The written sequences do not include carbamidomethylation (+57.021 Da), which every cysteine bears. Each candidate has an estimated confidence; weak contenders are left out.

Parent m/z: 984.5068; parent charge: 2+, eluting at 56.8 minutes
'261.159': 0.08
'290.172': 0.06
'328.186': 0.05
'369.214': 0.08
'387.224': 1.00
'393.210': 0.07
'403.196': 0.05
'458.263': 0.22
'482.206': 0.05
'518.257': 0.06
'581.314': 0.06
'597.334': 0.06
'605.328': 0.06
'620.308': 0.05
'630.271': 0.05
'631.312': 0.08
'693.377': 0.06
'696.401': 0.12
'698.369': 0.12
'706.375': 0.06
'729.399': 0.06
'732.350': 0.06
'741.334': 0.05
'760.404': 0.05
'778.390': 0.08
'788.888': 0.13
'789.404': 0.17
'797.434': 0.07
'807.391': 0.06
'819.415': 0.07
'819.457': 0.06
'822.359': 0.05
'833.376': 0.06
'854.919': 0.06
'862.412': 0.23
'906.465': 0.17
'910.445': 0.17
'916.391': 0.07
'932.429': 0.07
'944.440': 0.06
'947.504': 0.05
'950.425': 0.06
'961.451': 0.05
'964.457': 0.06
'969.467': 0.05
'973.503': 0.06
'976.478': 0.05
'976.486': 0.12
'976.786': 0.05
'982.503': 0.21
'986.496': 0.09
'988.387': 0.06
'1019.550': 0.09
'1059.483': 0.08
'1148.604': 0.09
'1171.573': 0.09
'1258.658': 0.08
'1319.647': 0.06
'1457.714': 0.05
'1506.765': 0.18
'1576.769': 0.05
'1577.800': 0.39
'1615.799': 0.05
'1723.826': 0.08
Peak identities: {"620.308": "y5", "698.369": "b7", "778.390": "y13(2+)", "797.434": "b8", "1171.573": "y9"}
Matches:
- AIVEVGEVLQFYDSDKR [high]
Modified residues: none; Calculated mass: 1967.0000 Da; Precursor mass error: -0.5 ppm

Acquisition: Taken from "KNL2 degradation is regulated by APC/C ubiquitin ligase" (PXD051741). The material is from Arabidopsis thaliana. Experimental condition: extract: IgG bead affinity purification, in-gel tryptic digest. Enzyme used for proteolysis: trypsin. The mass spectrometer used for acquisition was maXis.